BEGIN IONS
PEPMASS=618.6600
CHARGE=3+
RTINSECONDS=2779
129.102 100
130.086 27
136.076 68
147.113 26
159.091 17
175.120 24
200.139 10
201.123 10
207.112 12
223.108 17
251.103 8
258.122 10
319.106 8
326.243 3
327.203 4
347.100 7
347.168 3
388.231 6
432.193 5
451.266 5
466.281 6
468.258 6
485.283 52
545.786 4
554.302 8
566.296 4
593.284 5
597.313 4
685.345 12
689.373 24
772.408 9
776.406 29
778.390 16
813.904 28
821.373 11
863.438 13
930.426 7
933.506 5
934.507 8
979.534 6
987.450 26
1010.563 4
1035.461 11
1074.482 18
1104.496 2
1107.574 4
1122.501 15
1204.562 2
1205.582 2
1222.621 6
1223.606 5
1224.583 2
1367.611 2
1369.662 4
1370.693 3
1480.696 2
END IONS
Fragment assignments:
147.11: y1 +K
979.53: y8
1107.57: y9 +Q
554.30: y9^2
1222.62: y10 +D
1369.66: y11 +F
685.35: y11^2
778.39: y12^2 +W
813.90: y13^2 +A
863.44: y14^2 +V
485.28: b4
129.10: y1-H2O
130.09: y1-NH3
545.79: y9-NH3^2
1205.58: y10-NH3
468.26: b4-NH3
258.12: internal-AW
136.08: imm(Y)
159.09: imm(W)
Top hit: KVAWFDQQNGRTYLK
Probability correct: 99%
Modifications: none
Molecular formula: C85H128N24O23
Theoretical neutral mass: 1852.9584 Da
Cleavages seen: 8 of 14
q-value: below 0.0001
Protein's organism: Mus musculus
Measured neutral mass: 1852.958 Da
Further peaks fit a co-eluting peptide: YSGSYNDYLR (2+, m/z 619.28): y1 175.12, b2 251.10, y3 451.27, y4 566.30, y7 930.43, y8 987.45, y9 1074.48

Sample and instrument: Sample species: Mus musculus. Recorded for this sample: material: nuclear extract; extract: GFP-trap immunoprecipitate. The peptides result from digestion with trypsin. Tandem mass spectra were obtained on Q Exactive HF-X by means of HCD fragmentation.